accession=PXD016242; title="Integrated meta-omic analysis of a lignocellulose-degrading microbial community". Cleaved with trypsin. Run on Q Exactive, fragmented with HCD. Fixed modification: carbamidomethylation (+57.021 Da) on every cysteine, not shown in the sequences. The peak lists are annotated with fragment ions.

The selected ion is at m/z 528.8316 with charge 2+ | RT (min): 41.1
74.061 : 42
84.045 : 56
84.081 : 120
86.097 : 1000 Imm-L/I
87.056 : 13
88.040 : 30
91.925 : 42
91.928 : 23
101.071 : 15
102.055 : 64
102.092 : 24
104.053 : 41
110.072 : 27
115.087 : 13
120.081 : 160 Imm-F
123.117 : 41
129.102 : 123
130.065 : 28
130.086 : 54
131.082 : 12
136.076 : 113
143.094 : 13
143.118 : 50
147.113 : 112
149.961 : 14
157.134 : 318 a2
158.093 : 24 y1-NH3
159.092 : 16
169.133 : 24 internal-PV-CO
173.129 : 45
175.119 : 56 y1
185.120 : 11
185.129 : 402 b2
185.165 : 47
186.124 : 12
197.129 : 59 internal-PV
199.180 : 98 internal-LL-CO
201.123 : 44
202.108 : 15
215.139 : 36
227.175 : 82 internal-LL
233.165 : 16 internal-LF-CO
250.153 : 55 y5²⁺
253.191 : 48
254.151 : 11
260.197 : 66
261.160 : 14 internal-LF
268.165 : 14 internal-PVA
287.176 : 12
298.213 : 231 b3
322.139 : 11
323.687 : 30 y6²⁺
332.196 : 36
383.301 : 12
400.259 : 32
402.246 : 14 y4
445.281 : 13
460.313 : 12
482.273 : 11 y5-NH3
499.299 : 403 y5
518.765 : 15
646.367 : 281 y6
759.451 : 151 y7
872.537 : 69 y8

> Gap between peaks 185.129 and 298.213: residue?
Observed difference: 113.084. Matching residue: leucine or isoleucine (L/I). Residue mass: 113.084.

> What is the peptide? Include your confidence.
ALLLFPVAGR, probability 0.99

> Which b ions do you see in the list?
b2 and b3.

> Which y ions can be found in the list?
y1, y4, y5, y6, y7 and y8.